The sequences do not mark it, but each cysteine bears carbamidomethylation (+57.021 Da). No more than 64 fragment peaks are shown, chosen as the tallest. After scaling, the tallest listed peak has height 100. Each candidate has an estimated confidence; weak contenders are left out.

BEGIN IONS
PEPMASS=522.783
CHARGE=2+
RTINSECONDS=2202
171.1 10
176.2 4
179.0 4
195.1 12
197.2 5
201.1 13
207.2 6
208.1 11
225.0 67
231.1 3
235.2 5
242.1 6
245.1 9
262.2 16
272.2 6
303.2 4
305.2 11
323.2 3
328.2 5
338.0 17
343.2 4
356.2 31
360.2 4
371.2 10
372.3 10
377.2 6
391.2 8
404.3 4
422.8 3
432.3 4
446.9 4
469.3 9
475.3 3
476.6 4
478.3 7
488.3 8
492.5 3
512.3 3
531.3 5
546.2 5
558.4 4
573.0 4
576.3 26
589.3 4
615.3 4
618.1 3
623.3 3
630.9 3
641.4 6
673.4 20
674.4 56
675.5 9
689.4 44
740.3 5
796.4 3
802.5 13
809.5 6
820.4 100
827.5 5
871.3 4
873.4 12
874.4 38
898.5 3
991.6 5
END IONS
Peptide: SHMLTAVSAK (very high, 99%)
Monoisotopic mass: 1043.5434 Da | Explained intensity: 54%
Labelled peaks: y3+ at 305.2 | y4+ at 404.3 | y5+ at 475.3 | y6+ at 576.3 | y7+ at 689.4 | y8+ at 820.4 | b2+ at 225.0 | b3+ at 356.2 | b4+ at 469.3 | b6+ at 641.4 | b7+ at 740.3 | b8+ at 827.5 | b9+ at 898.5 | y2-NH3+ at 201.1 | y6-H2O+ at 558.4 | y8-H2O+ at 802.5 | b2-H2O+ at 207.2 | b2-NH3+ at 208.1 | b3-H2O+ at 338.0 | b6-H2O+ at 623.3 | b8-H2O+ at 809.5 | a2+ at 197.2 | a3+ at 328.2

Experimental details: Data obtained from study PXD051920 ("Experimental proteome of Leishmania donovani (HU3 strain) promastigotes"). Organism of origin: Leishmania donovani. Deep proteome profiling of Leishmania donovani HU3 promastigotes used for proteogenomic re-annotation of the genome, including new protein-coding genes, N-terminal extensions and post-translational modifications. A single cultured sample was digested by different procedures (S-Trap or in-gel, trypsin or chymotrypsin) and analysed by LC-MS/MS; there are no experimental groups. Conditions of this sample: strain: HU3; material: promastigote cells; time: mid-logarithmic growth phase; medium: RPMI with 10% fetal bovine serum and hemin. The protein sample was treated with trypsin for digestion. Measured on LTQ Orbitrap Velos. MS2 resolution: low (0.5 m/z tolerance).